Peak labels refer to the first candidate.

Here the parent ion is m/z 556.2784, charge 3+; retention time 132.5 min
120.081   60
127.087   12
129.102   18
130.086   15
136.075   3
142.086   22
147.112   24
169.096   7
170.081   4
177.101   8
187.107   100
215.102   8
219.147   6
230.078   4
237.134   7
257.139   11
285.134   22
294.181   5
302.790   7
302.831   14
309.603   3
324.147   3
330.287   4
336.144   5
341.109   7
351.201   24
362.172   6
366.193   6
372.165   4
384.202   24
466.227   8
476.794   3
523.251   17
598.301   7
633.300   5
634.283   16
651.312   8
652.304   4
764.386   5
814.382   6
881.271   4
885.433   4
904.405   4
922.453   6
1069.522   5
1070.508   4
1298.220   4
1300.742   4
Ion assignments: y1 147.112, y2 294.181, y3 351.201, y4 466.227, y5 523.251, y6 651.312, y7 764.386, y9 922.453, y10 1069.522, b2 215.102, b3 362.172, b5 598.301, y1-H2O 129.102, y1-NH3 130.086, y6-NH3 634.283, b7-H2O 814.382, b8-H2O 885.433, a2 187.107, internal-GN[Deamidated]G 230.078, internal-VH 237.134, internal-HF-CO 257.139, internal-HF 285.134, internal-HFS 372.165, internal-FVH 384.202, imm. F 120.081
Best candidate: DVFVHFSAIQGN[Deamidated]GFK
Estimated probability: 99%
Other possibilities: none close
Chemical formula: C78H111N19O22
Calculated mass: 1665.8151 Da
Error: -1.0 ppm
Cleavages seen: 11 of 14
Organism: Proteus mirabilis
Measured neutral mass: 1665.813 Da

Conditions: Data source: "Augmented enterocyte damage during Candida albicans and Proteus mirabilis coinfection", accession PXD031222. The study's record names Candida albicans and Proteus mirabilis HI4320. Experimental condition: strain: HI4320; medium: KBM cell culture medium; treatment: none (unconditioned medium); time: 5 h. Proteins were cut into peptides with trypsin. Recorded on Q Exactive HF.